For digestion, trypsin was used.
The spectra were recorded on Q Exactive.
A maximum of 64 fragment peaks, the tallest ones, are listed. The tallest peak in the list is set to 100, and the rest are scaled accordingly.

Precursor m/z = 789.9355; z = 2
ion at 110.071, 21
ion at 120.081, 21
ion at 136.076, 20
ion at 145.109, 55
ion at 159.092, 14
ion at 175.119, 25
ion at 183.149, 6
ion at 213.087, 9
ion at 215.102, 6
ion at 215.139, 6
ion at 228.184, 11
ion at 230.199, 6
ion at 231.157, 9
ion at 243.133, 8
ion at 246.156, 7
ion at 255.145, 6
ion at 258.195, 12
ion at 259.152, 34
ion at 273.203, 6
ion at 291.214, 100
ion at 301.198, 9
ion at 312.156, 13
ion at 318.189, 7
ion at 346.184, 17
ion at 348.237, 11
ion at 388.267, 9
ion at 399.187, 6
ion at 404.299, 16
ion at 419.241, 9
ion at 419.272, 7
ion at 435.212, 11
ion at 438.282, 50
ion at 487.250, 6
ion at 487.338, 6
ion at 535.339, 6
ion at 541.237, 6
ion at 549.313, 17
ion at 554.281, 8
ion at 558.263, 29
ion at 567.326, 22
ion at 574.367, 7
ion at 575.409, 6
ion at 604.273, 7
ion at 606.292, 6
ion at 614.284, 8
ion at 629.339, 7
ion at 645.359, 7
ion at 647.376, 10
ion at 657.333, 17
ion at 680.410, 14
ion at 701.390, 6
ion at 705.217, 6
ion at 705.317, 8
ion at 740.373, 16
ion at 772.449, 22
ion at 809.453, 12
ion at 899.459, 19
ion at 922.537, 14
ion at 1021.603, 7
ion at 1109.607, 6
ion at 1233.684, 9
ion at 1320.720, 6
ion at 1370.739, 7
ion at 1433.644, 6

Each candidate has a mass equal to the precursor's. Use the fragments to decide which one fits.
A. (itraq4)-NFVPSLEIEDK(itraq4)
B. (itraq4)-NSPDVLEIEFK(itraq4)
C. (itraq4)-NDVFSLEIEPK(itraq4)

Choice B, (itraq4)-NSPDVLEIEFK(itraq4). Matched b and y fragment ions: 3 for A, 14 for B and 4 for C.

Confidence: confident
Marked peaks: y1 291.21; y2 438.28; y3 567.33; y4 680.41; y5 809.45; y6 922.54; y7 1021.60; y9 1233.68; y10 1320.72; b1 259.15; b2 346.18; b4 558.26; b5 657.33; b7 899.46; y1-18 273.20; y3-18 549.31; b4-17 541.24; a1 231.16; a2 318.19; a5 629.34; internal-PD 213.09; internal-DV 215.10; internal-LE-28 215.14; internal-LE 243.13; internal-PDV 312.16; internal-SPDV 399.19; internal-PDVLE 554.28; F immonium 120.08; cleaved tag 145.11